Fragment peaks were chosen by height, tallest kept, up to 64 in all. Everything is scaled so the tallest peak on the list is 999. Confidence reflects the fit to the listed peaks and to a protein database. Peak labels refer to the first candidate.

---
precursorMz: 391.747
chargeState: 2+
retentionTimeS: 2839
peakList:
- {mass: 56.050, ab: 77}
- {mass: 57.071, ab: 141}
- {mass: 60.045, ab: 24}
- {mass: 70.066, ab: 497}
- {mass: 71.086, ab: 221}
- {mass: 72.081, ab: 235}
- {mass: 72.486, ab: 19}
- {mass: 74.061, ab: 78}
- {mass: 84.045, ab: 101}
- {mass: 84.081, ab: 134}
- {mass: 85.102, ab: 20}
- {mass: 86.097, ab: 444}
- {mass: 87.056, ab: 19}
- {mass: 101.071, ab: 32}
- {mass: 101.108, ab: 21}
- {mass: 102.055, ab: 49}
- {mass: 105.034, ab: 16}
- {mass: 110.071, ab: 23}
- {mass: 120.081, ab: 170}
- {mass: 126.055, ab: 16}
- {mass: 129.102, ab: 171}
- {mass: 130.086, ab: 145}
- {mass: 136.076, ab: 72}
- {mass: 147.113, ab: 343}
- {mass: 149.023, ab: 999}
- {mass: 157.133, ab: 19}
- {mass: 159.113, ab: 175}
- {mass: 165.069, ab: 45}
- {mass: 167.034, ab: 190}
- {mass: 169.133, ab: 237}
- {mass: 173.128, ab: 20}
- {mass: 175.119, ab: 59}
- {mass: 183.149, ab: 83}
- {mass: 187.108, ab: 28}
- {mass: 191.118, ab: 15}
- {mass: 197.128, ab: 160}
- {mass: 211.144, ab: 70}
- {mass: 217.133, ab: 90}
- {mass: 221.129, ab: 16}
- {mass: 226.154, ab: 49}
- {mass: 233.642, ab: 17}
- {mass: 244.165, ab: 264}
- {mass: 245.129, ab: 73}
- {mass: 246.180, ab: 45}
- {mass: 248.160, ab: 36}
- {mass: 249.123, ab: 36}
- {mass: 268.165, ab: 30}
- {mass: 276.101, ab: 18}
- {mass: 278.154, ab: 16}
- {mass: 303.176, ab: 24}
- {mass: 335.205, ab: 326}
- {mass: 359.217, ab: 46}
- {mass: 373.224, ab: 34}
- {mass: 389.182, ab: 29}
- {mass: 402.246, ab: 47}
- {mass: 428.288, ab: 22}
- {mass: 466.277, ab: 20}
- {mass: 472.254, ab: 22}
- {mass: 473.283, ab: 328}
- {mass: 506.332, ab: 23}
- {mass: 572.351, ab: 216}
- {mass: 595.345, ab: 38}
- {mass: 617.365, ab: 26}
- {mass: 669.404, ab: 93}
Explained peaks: immonium P = 70.066, immonium V = 72.081, immonium Q-NH3 = 84.045, immonium L/I = 86.097, immonium Q = 101.071, y1 = 175.119, a2 = 183.149, b2 = 211.144, internal PVA = 268.165, y2 = 303.176, y6++ = 335.205, y3 = 402.246, y4 = 473.283, y5 = 572.351, y6 = 669.404
Sequence: LPVAVQR
Certainty: 99%
Mods: none; Theoretical neutral mass: 781.4810 Da; Share of listed intensity explained: 36%; Cleavages seen: 6 of 6; Order not shown by the fragments: none

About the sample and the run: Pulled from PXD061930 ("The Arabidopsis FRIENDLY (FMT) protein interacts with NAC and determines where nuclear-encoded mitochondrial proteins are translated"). The sample is from Arabidopsis thaliana. Sample details: material: seedlings; time: 8 days growth, 6 h biotin labelling; medium: liquid medium; extract: streptavidin-purified biotinylated proteins, on-bead trypsin digest. Peptides were generated by digestion with trypsin. MS used: Q Exactive Plus.